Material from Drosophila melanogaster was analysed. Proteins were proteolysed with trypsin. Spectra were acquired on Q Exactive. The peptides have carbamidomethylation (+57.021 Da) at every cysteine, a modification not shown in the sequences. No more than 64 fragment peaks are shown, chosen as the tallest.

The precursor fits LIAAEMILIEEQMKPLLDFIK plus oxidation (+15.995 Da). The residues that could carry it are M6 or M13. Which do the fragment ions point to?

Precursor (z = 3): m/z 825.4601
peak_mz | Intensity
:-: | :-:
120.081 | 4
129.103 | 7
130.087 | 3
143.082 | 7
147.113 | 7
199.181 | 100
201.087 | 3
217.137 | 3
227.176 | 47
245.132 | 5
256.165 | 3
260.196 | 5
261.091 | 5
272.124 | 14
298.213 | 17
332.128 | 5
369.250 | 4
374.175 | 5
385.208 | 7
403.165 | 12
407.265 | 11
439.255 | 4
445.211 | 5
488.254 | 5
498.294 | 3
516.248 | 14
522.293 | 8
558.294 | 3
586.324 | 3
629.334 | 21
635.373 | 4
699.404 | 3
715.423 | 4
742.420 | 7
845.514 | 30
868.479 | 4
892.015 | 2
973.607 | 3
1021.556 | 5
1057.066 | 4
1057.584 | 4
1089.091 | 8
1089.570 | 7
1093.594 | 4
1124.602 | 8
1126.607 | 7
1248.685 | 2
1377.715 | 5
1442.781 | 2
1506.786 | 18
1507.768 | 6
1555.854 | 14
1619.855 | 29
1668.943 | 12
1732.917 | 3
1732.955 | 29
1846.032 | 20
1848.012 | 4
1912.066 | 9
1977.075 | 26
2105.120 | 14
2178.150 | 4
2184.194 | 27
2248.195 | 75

The assignment to M13 agrees with b6 at 629.334, y13 at 1619.855 and y14 at 1732.955, while the assignment to M6 does not. Position of the modification: M13. Written out: LIAAEMILIEEQM[Oxidation]KPLLDFIK.

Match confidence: 99%
What each peak is:
147.113,y1
260.196,y2
407.265,y3
522.293,y4
635.373,y5
845.514,y7
973.607,y8
1506.786,y12
1619.855,y13
1732.955,y14
1846.032,y15
1977.075,y16
1089.091,y18 2+
2248.195,y19
1124.602,y19 2+
227.176,b2
298.213,b3
369.250,b4
498.294,b5
629.334,b6
742.420,b7
129.103,y1-H2O
130.087,y1-NH3
1442.781,y12-CH4SO
2184.194,y19-CH4SO
199.181,a2
143.082,int AA
201.087,int AE
217.137,int MI-CO
245.132,int MI
256.165,int IAA
261.091,int EM
272.124,int AAE
332.128,int AEM
374.175,int EMI
385.208,int IAAE
403.165,int AAEM
439.255,int PLLD
445.211,int AEMI
586.324,int PLLDF
699.404,int PLLDFI
120.081,Imm-F